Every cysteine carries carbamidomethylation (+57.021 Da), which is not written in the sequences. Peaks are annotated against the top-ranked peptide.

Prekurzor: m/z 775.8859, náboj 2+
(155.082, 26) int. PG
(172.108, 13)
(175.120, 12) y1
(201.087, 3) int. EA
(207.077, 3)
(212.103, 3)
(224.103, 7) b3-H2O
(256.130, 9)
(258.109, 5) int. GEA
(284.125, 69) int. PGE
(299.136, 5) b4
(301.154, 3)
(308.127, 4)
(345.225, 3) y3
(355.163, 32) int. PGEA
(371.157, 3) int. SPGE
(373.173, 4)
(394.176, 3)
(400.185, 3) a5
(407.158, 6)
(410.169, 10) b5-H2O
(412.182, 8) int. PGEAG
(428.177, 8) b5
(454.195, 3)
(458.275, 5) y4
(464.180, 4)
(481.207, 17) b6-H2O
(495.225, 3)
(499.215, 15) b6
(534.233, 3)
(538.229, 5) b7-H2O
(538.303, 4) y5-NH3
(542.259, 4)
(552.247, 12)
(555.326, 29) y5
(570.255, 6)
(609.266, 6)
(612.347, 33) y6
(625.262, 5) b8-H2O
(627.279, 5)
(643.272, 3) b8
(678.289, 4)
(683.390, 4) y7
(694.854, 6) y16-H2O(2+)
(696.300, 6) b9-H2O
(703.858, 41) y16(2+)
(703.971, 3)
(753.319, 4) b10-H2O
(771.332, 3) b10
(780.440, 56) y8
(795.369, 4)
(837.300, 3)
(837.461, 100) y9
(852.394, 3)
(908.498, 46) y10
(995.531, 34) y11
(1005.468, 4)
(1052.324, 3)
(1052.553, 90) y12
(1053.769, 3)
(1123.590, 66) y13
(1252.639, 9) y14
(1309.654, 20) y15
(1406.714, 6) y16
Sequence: GSPGEAGSAGPAGPP[+15.9949]GLR
Conf.: fairly confident
Modifications: oxidation on P15
Molecular formula: C64H103N21O24
Calculated monoisotopic mass: 1549.7485 Da
Share of listed intensity explained: 87%
Protein: Collagen alpha-2(I) chain (Col1a2, Q01149)
Position in protein: 388-405
Measured neutral mass: 1549.757 Da

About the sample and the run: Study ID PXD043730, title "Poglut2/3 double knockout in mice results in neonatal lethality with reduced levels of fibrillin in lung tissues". Derived from Mus musculus. Protein digestion was performed with trypsin. Acquisition details: instrument Q Exactive, fragmentation HCD.